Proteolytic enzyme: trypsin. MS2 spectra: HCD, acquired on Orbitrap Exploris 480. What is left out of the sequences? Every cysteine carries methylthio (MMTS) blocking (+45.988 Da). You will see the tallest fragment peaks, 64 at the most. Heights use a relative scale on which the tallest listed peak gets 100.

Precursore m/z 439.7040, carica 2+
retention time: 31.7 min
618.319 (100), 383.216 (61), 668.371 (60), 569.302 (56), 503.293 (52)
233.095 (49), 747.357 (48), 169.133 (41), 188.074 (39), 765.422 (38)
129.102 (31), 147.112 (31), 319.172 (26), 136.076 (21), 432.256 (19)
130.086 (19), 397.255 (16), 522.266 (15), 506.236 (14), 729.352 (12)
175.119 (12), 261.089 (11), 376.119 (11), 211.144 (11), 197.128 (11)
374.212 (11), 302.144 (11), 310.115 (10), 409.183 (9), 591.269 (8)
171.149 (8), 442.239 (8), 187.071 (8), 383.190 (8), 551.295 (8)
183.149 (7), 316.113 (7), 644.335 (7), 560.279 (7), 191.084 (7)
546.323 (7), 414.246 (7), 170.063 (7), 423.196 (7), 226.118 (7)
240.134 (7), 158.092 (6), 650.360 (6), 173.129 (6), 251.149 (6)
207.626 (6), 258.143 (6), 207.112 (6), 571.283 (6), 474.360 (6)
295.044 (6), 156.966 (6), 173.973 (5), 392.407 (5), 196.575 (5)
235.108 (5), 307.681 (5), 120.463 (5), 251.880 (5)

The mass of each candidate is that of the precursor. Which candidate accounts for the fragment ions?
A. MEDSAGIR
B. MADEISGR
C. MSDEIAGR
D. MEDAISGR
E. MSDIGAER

MEDAISGR, labeled D. Matching b and y ions: 6 for A, 4 for B, 2 for C, 8 for D and 2 for E.

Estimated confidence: 0.99
Peak assignments:
618.319,y6+
503.293,y5+
233.095,a2+
747.357,y7+
319.172,y3+
432.256,y4+
729.352,y7-H2O+
175.119,y1+
261.089,b2+
376.119,b3+
302.144,y3-NH3+
316.113,int EDA
414.246,y4-H2O+
240.134,int ISG-H2O
158.092,y1-NH3+
207.626,y4-H2O++
258.143,int ISG